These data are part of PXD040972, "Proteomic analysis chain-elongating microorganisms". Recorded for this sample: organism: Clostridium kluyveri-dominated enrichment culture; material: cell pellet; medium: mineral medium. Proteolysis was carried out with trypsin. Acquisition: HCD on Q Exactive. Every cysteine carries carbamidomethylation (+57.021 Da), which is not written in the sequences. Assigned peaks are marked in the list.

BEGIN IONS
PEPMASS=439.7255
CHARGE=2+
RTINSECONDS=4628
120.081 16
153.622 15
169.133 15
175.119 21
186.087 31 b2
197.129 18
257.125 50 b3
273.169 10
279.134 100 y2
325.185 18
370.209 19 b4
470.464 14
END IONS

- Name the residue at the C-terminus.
  Tyrosine (Y)

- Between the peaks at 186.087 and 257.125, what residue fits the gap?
  A difference of 71.038 is observed; it matches alanine (A), residue mass 71.037.

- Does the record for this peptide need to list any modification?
  No reportable modification.

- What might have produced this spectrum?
  ANAIVMPY, 0.98

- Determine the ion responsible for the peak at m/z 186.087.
  m/z: 186.087 | Ion: b2 | Description: the first 2 residues (AN), charge 1+